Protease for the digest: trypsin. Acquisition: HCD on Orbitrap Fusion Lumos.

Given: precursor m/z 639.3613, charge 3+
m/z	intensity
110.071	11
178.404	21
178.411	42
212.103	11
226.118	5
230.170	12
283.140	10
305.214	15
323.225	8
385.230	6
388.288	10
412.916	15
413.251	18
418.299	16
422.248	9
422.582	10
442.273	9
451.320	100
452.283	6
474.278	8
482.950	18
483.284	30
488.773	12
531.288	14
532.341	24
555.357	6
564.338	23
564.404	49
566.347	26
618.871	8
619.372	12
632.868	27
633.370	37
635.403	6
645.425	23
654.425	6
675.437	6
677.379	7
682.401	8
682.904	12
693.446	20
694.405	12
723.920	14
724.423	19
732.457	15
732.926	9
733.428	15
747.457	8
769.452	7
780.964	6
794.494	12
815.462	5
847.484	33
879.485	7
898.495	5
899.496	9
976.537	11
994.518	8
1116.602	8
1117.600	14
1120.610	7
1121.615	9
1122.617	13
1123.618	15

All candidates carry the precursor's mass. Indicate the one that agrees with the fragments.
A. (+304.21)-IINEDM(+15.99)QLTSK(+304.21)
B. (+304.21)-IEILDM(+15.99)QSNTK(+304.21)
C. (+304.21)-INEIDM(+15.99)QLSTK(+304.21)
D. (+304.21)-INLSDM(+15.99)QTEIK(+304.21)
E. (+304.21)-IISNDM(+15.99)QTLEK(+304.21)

Answer: D ((+304.21)-INLSDM(+15.99)QTEIK(+304.21)).

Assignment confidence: confident, 99%
Peak assignments: 451.320 [y1]; 564.404 [y2]; 693.446 [y3]; 794.494 [y4]; 418.299 [b1]; 532.341 [b2]; 645.425 [b3]; 732.457 [b4]; 847.484 [b5]; 994.518 [b6]; 675.437 [y3-18]; 1120.610 [y7-64]; 305.214 [cleaved tag]; 1121.615 [y7-64 iso1]